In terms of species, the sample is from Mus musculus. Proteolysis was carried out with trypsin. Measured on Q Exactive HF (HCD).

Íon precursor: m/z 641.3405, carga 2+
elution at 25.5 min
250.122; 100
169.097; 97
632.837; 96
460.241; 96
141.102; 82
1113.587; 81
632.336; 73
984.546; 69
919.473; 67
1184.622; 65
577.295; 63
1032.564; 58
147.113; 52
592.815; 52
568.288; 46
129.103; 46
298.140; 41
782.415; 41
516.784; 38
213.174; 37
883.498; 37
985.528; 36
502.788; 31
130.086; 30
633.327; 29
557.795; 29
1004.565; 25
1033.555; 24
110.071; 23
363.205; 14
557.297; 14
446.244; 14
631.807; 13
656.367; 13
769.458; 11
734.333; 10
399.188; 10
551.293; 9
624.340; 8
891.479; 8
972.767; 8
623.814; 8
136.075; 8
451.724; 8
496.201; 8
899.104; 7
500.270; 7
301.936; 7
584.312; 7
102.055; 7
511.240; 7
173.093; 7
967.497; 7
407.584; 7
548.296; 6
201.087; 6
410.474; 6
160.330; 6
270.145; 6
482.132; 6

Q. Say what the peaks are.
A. 102.055: E immonium | 110.071: H immonium | 129.103: y1-H2O | 130.086: y1-NH3 | 141.102: a2 | 147.113: y1 | 169.097: b2 | 173.093: int. AE-CO | 201.087: int. AE | 250.122: y2 | 270.145: a3 | 298.140: b3 | 363.205: y3 | 399.188: b4 | 451.724: b8-NH3++ | 460.241: b8++ | 496.201: b5-NH3 | 500.270: y4 | 516.784: b9++ | 548.296: y9-H2O++ | 557.297: y9++ | 568.288: b10++ | 592.815: y10++ | 632.336: p-H2O++ | 632.837: p-H2O++ iso1 | 656.367: y5 | 769.458: y6 | 782.415: b7 | 883.498: y7 | 891.479: a8 | 919.473: b8 | 984.546: y8 | 1004.565: a9 | 1032.564: b9 | 1113.587: y9 | 1184.622: y10

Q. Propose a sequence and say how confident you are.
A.
1. PAETNLRHICK, 0.99

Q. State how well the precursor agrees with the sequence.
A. A theoretical m/z of 641.3402 puts the error at +0.4 ppm.

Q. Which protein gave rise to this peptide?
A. Glutamine synthetase (Glul, P15105), residues 108 to 118; number of other genes with the same peptide: 2.